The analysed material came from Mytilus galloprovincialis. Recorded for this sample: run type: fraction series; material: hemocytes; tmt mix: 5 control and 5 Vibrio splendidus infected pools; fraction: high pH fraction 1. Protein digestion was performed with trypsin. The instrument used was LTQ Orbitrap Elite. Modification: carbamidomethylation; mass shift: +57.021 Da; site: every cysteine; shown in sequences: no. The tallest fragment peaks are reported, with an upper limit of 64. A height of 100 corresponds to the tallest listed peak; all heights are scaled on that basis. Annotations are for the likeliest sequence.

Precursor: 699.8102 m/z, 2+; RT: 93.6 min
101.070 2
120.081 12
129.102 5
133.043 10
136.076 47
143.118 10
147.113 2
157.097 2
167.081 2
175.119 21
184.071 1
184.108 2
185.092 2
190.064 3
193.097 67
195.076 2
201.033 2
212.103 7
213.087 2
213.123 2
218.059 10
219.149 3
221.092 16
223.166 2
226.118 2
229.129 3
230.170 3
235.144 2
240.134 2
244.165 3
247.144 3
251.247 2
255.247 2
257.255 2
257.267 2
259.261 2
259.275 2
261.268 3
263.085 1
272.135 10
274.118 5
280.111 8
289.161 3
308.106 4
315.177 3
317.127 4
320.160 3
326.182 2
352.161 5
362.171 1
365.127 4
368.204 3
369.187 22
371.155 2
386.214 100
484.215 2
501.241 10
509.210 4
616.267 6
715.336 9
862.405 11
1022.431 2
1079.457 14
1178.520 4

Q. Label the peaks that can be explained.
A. y1+ (175.119), y2+ (289.161), y3+ (386.214), y4+ (501.241), y5+ (616.267), y6+ (715.336), y7+ (862.405), y8+ (1022.431), y9+ (1079.457), y10+ (1178.520), b2+ (221.092), b3+ (320.160), y2-NH3+ (272.135), y3-H2O+ (368.204), y3-NH3+ (369.187), y4-NH3+ (484.215), a2+ (193.097), VG-CO internal (129.102), VG internal (157.097), PN-CO internal (184.108), DP-CO internal (185.092), GC-CO internal (190.064), PN internal (212.103), DP internal (213.087), GC internal (218.059), FV-CO internal (219.149), FV internal (247.144), CF-CO internal (280.111), CF internal (308.106), VGC internal (317.127), FVD internal (362.171), GCF internal (365.127), F immonium (120.081), C(cam) immonium (133.043), Y immonium (136.076)

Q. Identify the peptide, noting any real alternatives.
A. GYVGCFVDDPNR
How sure: near certain

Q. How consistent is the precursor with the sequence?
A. That is an error of +1.7 ppm, since the calculated m/z is 699.8090.

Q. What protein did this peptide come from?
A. WSC domain-containing protein (MGAL_10B067460, A0A8B6EF31), residues 66 to 77.

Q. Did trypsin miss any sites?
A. No missed sites.

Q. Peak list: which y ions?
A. y1, y2, y3, y4, y5, y6, y7, y8, y9 and y10.